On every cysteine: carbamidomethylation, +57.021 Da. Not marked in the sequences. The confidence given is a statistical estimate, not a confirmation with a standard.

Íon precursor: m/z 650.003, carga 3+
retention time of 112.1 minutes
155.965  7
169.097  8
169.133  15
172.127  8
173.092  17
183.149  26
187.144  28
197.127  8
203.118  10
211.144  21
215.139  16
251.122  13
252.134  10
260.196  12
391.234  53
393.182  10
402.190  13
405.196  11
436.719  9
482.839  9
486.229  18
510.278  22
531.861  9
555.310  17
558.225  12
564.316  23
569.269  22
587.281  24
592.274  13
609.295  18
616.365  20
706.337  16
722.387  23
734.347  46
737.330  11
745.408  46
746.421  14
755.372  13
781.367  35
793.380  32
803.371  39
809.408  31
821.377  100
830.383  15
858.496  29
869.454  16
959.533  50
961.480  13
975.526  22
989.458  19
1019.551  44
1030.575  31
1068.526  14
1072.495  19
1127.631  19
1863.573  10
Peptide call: DRDVTFSPATIENELIK 99%
Modified residues: none
Share of listed intensity explained: 54%
Protein: Mesencephalic astrocyte-derived neurotrophic factor (MANF, P55145)
Species: Homo sapiens
Residues whose order the peaks leave open: D1-V4, N13-E14, I16-K17
Peak identities:
155.965  7 [?]
169.097  8 [int. PA]
169.133  15 [?]
172.127  8 [?]
173.092  17 [int. AT]
183.149  26 [?]
187.144  28 [y3++]
197.127  8 [int. TI-H2O]
203.118  10 [?]
211.144  21 [?]
215.139  16 [int. TI]
251.122  13 [?]
252.134  10 [?]
260.196  12 [y2]
391.234  53 [?]
393.182  10 [?]
402.190  13 [b7-H2O++]
405.196  11 [?]
436.719  9 [?]
482.839  9 [?]
486.229  18 [b4]
510.278  22 [?]
531.861  9 [?]
555.310  17 [y10-H2O++]
558.225  12 [?]
564.316  23 [y10++]
569.269  22 [b5-H2O]
587.281  24 [b5]
592.274  13 [?]
609.295  18 [?]
616.365  20 [y5]
706.337  16 [?]
722.387  23 [?]
734.347  46 [b6]
737.330  11 [?]
745.408  46 [y6]
746.421  14 [?]
755.372  13 [?]
781.367  35 [?]
793.380  32 [a7]
803.371  39 [b7-H2O]
809.408  31 [?]
821.377  100 [b7]
830.383  15 [?]
858.496  29 [y7]
869.454  16 [?]
959.533  50 [y8]
961.480  13 [?]
975.526  22 [?]
989.458  19 [b9]
1019.551  44 [?]
1030.575  31 [y9]
1068.526  14 [?]
1072.495  19 [b10-H2O]
1127.631  19 [y10]
1863.573  10 [?]

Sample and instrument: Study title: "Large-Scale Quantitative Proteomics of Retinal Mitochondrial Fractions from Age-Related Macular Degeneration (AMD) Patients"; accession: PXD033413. Sample source (organism): Homo sapiens. Recorded for this sample: material: retinal pigment epithelium, organelle-enriched fraction; clinical group: early AMD (Minnesota Grading System stage 2). The protein sample was treated with trypsin for digestion. The instrument was Orbitrap Fusion Lumos.